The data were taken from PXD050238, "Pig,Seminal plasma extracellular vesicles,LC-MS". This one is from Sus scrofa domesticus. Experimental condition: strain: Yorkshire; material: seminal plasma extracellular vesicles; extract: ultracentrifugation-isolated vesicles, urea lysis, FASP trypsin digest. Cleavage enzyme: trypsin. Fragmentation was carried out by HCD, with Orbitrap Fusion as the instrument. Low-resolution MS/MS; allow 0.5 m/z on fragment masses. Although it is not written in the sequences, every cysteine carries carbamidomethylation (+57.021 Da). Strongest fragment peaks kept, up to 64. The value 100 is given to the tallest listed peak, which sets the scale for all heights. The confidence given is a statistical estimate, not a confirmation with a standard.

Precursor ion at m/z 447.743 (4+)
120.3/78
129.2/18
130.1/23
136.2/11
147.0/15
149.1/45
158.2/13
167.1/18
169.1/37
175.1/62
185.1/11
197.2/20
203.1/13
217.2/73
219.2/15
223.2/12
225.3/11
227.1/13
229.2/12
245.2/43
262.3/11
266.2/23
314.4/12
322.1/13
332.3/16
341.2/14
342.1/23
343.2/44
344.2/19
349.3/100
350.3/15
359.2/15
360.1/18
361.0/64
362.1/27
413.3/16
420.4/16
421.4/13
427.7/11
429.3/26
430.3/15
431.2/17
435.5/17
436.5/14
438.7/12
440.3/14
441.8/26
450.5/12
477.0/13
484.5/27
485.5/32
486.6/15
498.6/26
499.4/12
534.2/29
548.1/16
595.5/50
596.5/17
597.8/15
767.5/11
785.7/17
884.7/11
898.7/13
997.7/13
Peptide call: AGHFDKEIVPVFVSSR
Match confidence: 99%
PTMs: none | Molecular formula: C82H126N22O23 | Calculated mass: 1786.9366 Da | Share of listed intensity explained: 32% | Cleavages seen: 8 of 15 | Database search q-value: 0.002 | Protein match: Sterol O-acyltransferase 2 (ACAT2, A0A0B8RZS7) | Location: 195-210 | Species: Sus scrofa | Measured neutral mass: 1786.943 Da
Fragment assignments: imm. F 120.3, b2 129.2, y1-NH3 158.2, y1 175.1, y2-NH3 245.2, y2 262.3, b3 266.2, y3-NH3 332.3, y3 349.3, y3 iso1 350.3, b4 413.3, b10²⁺ 548.1, y5 595.5, y5 iso1 596.5